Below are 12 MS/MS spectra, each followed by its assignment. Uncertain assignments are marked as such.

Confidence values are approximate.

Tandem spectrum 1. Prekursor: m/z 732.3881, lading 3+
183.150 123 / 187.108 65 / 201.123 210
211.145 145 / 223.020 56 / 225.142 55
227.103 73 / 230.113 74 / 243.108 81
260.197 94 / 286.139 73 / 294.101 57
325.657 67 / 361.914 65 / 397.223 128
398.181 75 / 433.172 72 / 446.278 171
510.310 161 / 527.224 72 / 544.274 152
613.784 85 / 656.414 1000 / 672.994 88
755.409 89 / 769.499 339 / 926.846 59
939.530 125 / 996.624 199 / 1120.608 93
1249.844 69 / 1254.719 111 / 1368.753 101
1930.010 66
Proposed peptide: SITQNPWNEENLLPLWLK
Estimated probability: 0.99
Lower-ranked matches: n/a
Formula: C102H155N25O29; Precursor error: +0.1 ppm; Protein: U3 small nucleolar RNA-associated protein 9 (UTP9, P38882); Taxon: Saccharomyces cerevisiae; Observed mass: 2194.142 Da
Explained peaks:
| m/z | ion |
|---|---|
| 183.150 | int LP-CO |
| 201.123 | b2 |
| 211.145 | int LP |
| 230.113 | int TQ |
| 243.108 | int QN |
| 260.197 | y2 |
| 397.223 | int PLW |
| 398.181 | int NPW |
| 446.278 | y3 |
| 510.310 | int LPLW |
| 527.224 | int PWNE |
| 544.274 | b5 |
| 656.414 | y5 |
| 769.499 | y6 |
| 996.624 | y8 |
| 1254.719 | y10 |
| 1368.753 | y11 |

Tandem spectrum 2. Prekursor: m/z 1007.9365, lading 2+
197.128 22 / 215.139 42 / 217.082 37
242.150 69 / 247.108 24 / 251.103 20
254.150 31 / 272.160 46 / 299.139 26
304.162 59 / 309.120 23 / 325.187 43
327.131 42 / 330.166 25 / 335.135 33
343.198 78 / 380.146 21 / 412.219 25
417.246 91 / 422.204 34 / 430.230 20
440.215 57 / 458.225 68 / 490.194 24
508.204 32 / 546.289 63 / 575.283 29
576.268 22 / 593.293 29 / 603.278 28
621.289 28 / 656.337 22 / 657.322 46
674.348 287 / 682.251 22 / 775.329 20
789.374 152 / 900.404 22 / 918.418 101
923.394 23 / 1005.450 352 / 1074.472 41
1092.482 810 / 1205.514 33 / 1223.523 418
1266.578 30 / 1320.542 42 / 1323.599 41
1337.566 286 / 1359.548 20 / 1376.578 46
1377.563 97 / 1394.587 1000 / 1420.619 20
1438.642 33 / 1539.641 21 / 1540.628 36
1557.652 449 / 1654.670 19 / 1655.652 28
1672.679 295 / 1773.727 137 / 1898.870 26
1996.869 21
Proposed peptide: AGITDYGNMSSEDQELER
Estimated probability: 0.99
Lower-ranked matches: n/a
Formula: C81H127N23O35S; Precursor error: -0.1 ppm; Protein: Transcription elongation factor SPT6 (SPT6, P23615); Taxon: Saccharomyces cerevisiae; Observed mass: 2013.858 Da
Explained peaks:
| m/z | ion |
|---|---|
| 197.128 | int IT-H2O |
| 215.139 | int IT |
| 217.082 | int TD |
| 242.150 | b3 |
| 254.150 | int GIT-H2O |
| 272.160 | int GIT |
| 304.162 | y2 |
| 325.187 | b4-H2O |
| 330.166 | int ITD |
| 335.135 | int YGN |
| 343.198 | b4 |
| 380.146 | int TDY |
| 417.246 | y3 |
| 430.230 | a5 |
| 440.215 | b5-H2O |
| 458.225 | b5 |
| 546.289 | y4 |
| 593.293 | a6 |
| 603.278 | b6-H2O |
| 621.289 | b6 |
| 656.337 | y5-H2O |
| 657.322 | y5-NH3 |
| 674.348 | y5 |
| 775.329 | b8-NH3 |
| 789.374 | y6 |
| 900.404 | y7-H2O |
| 918.418 | y7 |
| 923.394 | b9 |
| 1005.450 | y8 |
| 1074.472 | y9-H2O |
| 1092.482 | y9 |
| 1205.514 | y10-H2O |
| 1223.523 | y10 |
| 1320.542 | y11-NH3 |
| 1337.566 | y11 |
| 1376.578 | y12-H2O |
| 1377.563 | y12-NH3 |
| 1394.587 | y12 |
| 1539.641 | y13-H2O |
| 1540.628 | y13-NH3 |
| 1557.652 | y13 |
| 1654.670 | y14-H2O |
| 1655.652 | y14-NH3 |
| 1672.679 | y14 |
| 1773.727 | y15 |

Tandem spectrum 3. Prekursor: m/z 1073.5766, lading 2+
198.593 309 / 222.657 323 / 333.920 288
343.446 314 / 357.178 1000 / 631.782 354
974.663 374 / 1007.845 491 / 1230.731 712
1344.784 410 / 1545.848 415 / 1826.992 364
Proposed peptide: IDQLMNSNPLEIIELIYK
Estimated probability: 0.60
Lower-ranked matches: n/a
Observed mass: 2145.139 Da
Explained peaks:
| m/z | ion |
|---|---|
| 357.178 | b3 |
| 1230.731 | y10 |
| 1344.784 | y11 |
| 1545.848 | y13 |

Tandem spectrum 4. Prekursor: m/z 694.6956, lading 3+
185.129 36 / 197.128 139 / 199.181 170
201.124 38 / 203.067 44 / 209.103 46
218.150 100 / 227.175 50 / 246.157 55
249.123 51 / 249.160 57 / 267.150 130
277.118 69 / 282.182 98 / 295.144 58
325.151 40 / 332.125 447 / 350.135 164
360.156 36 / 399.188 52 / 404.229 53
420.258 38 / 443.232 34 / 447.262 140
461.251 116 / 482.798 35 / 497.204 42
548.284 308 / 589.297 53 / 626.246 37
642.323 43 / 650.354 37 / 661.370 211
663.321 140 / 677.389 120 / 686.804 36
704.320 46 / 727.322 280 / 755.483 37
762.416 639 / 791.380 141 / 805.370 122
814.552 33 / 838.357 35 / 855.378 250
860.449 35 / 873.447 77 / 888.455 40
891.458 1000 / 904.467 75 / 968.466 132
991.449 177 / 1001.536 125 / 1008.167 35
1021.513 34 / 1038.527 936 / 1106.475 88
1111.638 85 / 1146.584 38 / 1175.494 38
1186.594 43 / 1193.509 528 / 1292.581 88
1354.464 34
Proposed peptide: LISMGLSAVEIIQGYNM(+15.99)AR
Estimated probability: 0.90
Lower-ranked matches: n/a
Formula: C90H152N24O28S2; Precursor error: +0.0 ppm; Protein: T-complex protein 1 subunit theta (CCT8, P47079); Taxon: Saccharomyces cerevisiae; Observed mass: 2081.065 Da
Explained peaks:
| m/z | ion |
|---|---|
| 199.181 | a2 |
| 227.175 | b2 |
| 246.157 | y2 |
| 663.321 | y6-CH4SO |
| 727.322 | y6 |
| 791.380 | y7-CH4SO |
| 838.357 | y7-NH3 |
| 855.378 | y7 |
| 904.467 | y8-CH4SO |
| 968.466 | y8 |
| 1001.536 | b10 |

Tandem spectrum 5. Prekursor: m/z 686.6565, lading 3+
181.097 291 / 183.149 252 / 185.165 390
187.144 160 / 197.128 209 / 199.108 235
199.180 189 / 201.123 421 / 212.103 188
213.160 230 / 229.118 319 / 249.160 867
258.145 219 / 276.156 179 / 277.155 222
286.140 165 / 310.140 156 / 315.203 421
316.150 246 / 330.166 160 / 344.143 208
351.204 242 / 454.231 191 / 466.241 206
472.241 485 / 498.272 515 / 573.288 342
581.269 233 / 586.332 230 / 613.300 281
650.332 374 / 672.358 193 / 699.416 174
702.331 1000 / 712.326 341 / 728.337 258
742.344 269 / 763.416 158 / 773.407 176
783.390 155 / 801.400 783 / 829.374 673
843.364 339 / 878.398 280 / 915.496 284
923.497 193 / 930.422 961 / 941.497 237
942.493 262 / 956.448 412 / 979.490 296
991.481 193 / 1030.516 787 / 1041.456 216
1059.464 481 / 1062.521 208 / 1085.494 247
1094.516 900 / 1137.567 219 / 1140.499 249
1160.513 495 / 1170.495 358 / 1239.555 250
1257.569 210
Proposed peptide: (+42.01)-SSLKDEVPTETSEDFGFK
Estimated probability: 0.99
Lower-ranked matches: n/a
Formula: C90H136N20O35; Precursor error: -0.0 ppm; Protein: Nucleoporin NUP159 (NUP159, P40477); Taxon: Saccharomyces cerevisiae; Observed mass: 2056.948 Da
Explained peaks:
| m/z | ion |
|---|---|
| 277.155 | y2-NH3 |
| 330.166 | b3 |
| 344.143 | int DEV |
| 351.204 | y3 |
| 472.241 | int KDEV |
| 498.272 | y4 |
| 573.288 | b5 |
| 613.300 | y5 |
| 702.331 | b6 |
| 742.344 | y6 |
| 773.407 | a7 |
| 783.390 | b7-H2O |
| 801.400 | b7 |
| 829.374 | y7 |
| 930.422 | y8 |
| 956.448 | y17-NH3++ |
| 1041.456 | y9-H2O |
| 1059.464 | y9 |
| 1160.513 | y10 |
| 1239.555 | y11-H2O |
| 1257.569 | y11 |

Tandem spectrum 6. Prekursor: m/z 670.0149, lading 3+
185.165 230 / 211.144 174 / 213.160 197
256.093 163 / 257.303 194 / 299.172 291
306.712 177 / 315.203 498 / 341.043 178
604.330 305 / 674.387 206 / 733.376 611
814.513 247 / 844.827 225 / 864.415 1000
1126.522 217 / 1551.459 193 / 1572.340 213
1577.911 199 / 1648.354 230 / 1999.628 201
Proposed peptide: LNAVYLVEELMETDLQK
Estimated probability: 0.90
Lower-ranked matches: n/a
Formula: C89H146N20O30S; Precursor error: -0.3 ppm; Protein: Mitogen-activated protein kinase KSS1 (KSS1, P14681); Taxon: Saccharomyces cerevisiae; Observed mass: 2007.023 Da
Explained peaks:
| m/z | ion |
|---|---|
| 185.165 | int LV-CO |
| 213.160 | int LV |
| 299.172 | b3 |
| 604.330 | y5 |
| 674.387 | b6 |
| 733.376 | y6 |
| 864.415 | y7 |

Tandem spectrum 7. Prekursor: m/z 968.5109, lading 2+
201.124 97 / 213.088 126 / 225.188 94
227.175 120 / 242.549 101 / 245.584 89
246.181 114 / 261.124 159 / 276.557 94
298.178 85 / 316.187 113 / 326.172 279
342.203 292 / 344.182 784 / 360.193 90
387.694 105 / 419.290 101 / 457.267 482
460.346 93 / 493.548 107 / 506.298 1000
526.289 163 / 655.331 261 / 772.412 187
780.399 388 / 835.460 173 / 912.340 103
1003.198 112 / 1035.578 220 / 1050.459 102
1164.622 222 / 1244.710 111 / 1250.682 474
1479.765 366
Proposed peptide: (+42.01)-STLLSEVESIDTLPYVK
Estimated probability: 0.90
Lower-ranked matches: n/a
Formula: C87H142N18O31; Precursor error: -0.8 ppm; Protein: Protein AIR1 (AIR1, P40507); Taxon: Saccharomyces cerevisiae; Observed mass: 1935.007 Da
Explained peaks:
| m/z | ion |
|---|---|
| 201.124 | int LS |
| 213.088 | b2-H2O |
| 227.175 | int LL |
| 246.181 | y2 |
| 261.124 | int PY |
| 316.187 | a3 |
| 326.172 | b3-H2O |
| 344.182 | b3 |
| 360.193 | int PYV |
| 457.267 | b4 |
| 506.298 | y4 |
| 526.289 | b5-H2O |
| 655.331 | b6-H2O |
| 772.412 | b7 |
| 835.460 | y7 |
| 1035.578 | y9 |
| 1164.622 | y10 |
| 1479.765 | y13 |

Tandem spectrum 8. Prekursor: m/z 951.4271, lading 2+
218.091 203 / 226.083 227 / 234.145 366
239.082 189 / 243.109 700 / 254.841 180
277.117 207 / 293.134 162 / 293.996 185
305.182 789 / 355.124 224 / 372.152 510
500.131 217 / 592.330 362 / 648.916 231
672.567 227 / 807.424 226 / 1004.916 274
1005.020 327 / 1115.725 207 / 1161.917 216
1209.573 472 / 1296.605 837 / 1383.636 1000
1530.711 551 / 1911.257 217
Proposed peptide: NGAEFSSSNNSSQSTVASK
Estimated probability: 0.99
Lower-ranked matches: n/a
Formula: C75H120N24O34; Precursor error: -0.1 ppm; Protein: Protein JSN1 (JSN1, P47135); Taxon: Saccharomyces cerevisiae; Observed mass: 1900.840 Da
Explained peaks:
| m/z | ion |
|---|---|
| 226.083 | b3-NH3 |
| 234.145 | y2 |
| 243.109 | b3 |
| 277.117 | int EF |
| 305.182 | y3 |
| 355.124 | b4-NH3 |
| 372.152 | b4 |
| 592.330 | y6 |
| 807.424 | y8 |
| 1209.573 | y12 |
| 1296.605 | y13 |
| 1383.636 | y14 |
| 1530.711 | y15 |

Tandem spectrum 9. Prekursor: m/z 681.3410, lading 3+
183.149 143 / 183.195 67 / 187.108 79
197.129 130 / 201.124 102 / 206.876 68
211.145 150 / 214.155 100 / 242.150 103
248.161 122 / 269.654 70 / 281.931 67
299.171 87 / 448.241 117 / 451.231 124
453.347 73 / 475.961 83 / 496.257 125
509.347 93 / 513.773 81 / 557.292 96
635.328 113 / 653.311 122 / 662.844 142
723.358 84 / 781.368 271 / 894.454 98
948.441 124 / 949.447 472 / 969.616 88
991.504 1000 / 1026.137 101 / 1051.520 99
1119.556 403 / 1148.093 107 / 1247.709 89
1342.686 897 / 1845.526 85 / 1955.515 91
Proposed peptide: LSGADILM(+15.99)SFPLQMAFER
Estimated probability: 0.90
Lower-ranked matches: n/a
Formula: C91H144N22O27S2; Precursor error: -0.0 ppm; Protein: Glutathione S-transferase 1 (GTT1, P40582); Taxon: Saccharomyces cerevisiae; Observed mass: 2041.001 Da
Explained peaks:
| m/z | ion |
|---|---|
| 201.124 | b2 |
| 451.231 | y3 |
| 496.257 | y8++ |
| 557.292 | b6 |
| 653.311 | y5 |
| 781.368 | y6 |
| 894.454 | y7 |
| 991.504 | y8 |
| 1051.520 | b10 |

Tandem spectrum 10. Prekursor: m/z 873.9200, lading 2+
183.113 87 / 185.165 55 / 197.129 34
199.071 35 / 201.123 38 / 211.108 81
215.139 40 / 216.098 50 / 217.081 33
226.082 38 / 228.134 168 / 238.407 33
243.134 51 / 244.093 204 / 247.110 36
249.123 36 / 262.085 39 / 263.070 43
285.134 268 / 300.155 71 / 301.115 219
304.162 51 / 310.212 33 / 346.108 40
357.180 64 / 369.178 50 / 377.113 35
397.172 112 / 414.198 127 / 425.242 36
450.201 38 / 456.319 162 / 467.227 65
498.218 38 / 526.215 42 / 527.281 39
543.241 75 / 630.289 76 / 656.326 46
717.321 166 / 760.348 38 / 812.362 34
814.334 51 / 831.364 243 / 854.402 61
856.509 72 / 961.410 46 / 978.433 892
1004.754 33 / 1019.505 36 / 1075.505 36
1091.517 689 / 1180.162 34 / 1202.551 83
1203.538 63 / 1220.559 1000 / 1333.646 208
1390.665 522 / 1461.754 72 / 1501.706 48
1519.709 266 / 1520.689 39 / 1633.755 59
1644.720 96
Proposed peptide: INEGLEIFNSYYER
Estimated probability: 0.99
Lower-ranked matches: n/a
Formula: C79H115N19O26; Precursor error: -0.4 ppm; Protein: General negative regulator of transcription subunit 3 (NOT3, P06102); Taxon: Saccharomyces cerevisiae; Observed mass: 1745.825 Da
Explained peaks:
| m/z | ion |
|---|---|
| 211.108 | b2-NH3 |
| 215.139 | int LE-CO |
| 216.098 | int NE-CO |
| 226.082 | int NE-H2O |
| 228.134 | b2 |
| 243.134 | int LE |
| 244.093 | int NE |
| 300.155 | int EGL |
| 301.115 | int NEG |
| 304.162 | y2 |
| 357.180 | b3 |
| 397.172 | b4-NH3 |
| 414.198 | b4 |
| 450.201 | y3-NH3 |
| 467.227 | y3 |
| 527.281 | b5 |
| 630.289 | y4 |
| 656.326 | b6 |
| 717.321 | y5 |
| 814.334 | y6-NH3 |
| 831.364 | y6 |
| 961.410 | y7-NH3 |
| 978.433 | y7 |
| 1091.517 | y8 |
| 1202.551 | y9-H2O |
| 1203.538 | y9-NH3 |
| 1220.559 | y9 |
| 1333.646 | y10 |
| 1390.665 | y11 |
| 1501.706 | y12-H2O |
| 1519.709 | y12 |
| 1633.755 | y13 |

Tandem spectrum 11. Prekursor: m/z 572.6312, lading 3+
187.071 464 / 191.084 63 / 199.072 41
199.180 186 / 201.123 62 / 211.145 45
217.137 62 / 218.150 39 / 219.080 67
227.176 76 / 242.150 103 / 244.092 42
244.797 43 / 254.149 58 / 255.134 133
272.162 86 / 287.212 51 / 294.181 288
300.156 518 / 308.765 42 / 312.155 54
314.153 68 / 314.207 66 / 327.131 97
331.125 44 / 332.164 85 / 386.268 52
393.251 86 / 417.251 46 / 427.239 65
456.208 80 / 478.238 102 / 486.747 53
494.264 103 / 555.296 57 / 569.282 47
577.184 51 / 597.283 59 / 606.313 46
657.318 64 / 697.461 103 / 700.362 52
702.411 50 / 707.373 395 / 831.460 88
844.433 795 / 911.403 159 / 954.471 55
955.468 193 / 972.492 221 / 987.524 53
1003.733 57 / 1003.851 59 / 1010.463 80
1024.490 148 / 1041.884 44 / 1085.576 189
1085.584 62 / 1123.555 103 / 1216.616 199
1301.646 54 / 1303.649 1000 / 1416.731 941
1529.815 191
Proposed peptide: DALLSMIQHGAADVFK
Estimated probability: 0.99
Lower-ranked matches: n/a
Formula: C76H122N20O23S; Precursor error: +0.3 ppm; Protein: ISWI chromatin-remodeling complex ATPase ISW1 (ISW1, P38144); Taxon: Saccharomyces cerevisiae; Observed mass: 1714.872 Da
Explained peaks:
| m/z | ion |
|---|---|
| 187.071 | b2 |
| 191.084 | int SM-CO |
| 199.180 | int LL-CO |
| 201.123 | int LS |
| 219.080 | int SM |
| 227.176 | int LL |
| 242.150 | int IQ |
| 272.162 | a3 |
| 294.181 | y2 |
| 300.156 | b3 |
| 314.153 | int LSM-H2O |
| 314.207 | int LLS |
| 332.164 | int LSM |
| 393.251 | y3 |
| 478.238 | y9-NH3++ |
| 486.747 | y9++ |
| 700.362 | y13-NH3++ |
| 707.373 | y7 |
| 844.433 | y8 |
| 955.468 | y9-NH3 |
| 972.492 | y9 |
| 1085.576 | y10 |
| 1216.616 | y11 |
| 1303.649 | y12 |
| 1416.731 | y13 |
| 1529.815 | y14 |

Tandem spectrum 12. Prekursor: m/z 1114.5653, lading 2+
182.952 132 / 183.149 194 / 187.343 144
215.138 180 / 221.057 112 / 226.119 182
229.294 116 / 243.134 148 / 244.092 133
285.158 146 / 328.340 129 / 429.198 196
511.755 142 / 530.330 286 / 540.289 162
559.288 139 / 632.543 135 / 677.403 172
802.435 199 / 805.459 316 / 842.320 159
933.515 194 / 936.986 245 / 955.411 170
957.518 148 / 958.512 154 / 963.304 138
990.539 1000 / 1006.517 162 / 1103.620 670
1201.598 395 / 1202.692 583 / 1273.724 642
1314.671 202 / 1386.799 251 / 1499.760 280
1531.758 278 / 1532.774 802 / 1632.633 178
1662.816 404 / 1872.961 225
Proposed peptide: YASDFEEIAVLGQGAFGQVVK
Estimated probability: 0.90
Lower-ranked matches: n/a
Formula: C102H154N24O32; Precursor error: -0.0 ppm; Protein: eIF-2-alpha kinase GCN2 (GCN2, P15442); Taxon: Saccharomyces cerevisiae; Observed mass: 2227.116 Da
Explained peaks:
| m/z | ion |
|---|---|
| 215.138 | int EI-CO |
| 243.134 | int EI |
| 285.158 | int GQV |
| 530.330 | y5 |
| 677.403 | y6 |
| 805.459 | y8 |
| 842.320 | b7 |
| 933.515 | y9 |
| 955.411 | b8 |
| 990.539 | y10 |
| 1103.620 | y11 |
| 1202.692 | y12 |
| 1273.724 | y13 |
| 1386.799 | y14 |

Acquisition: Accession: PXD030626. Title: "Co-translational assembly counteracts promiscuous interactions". The sample under study is from Saccharomyces cerevisiae. The study asks whether structural motifs in yeast nucleoporins drive co-translational assembly of nuclear pore subcomplexes. Quantitative mass spectrometry of StrepII-tagged Nsp1 pull-downs compared complex composition between Nup57 wild-type and Nup57 mutant strains (alpha-beta domain deletion and CCS1 chimeras with Nup82). Digestion: trypsin. Mass spectrometer: Orbitrap Fusion Lumos. Fragment m/z values are singly charged equivalents where a charge could be assigned, and as recorded otherwise.